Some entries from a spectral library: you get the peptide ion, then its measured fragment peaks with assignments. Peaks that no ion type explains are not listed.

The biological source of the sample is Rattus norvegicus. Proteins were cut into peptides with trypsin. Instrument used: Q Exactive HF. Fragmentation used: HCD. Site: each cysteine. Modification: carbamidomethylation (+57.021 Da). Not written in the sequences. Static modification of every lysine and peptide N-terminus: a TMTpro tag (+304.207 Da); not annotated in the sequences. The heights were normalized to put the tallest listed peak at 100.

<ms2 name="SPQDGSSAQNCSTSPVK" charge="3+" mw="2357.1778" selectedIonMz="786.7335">
<mz_array>1162.5656 1034.5059 1016.4973 1006.5099 963.4697 945.4600 935.4731 922.5529 876.4377 858.4277 848.4426 835.5197 789.4059 734.4733 732.3846 647.4410 617.3574 550.3880 451.3197 392.2461 364.2514 341.1454 324.2238 305.2141 275.0807 243.1085 226.1186 200.1031 197.1285 169.1335 159.0766</mz_array>
<intensity_array>8 12 8 6 15 8 5 10 14 11 5 8 14 32 30 100 24 22 97 89 10 10 12 21 14 7 6 6 4 15 6</intensity_array>
<label>"b(9)" "b(8)" "b(8)-H2O" "a(8)" "b(7)" "b(7)-H2O" "a(7)" "y(6)" "b(6)" "b(6)-H2O" "a(6)" "y(5)" "b(5)" "y(4)" "b(4)" "y(3)" "b(3)" "y(2)" "y(1)" "b(1)" "a(1)" "PQD internal" "y(3)(2+)" "cleaved tag" "NC internal" "QN internal" "PQ internal" "AQ internal" "PV internal" "PV-CO internal" "SA internal"</label>
</ms2>
ID confidence: 0.99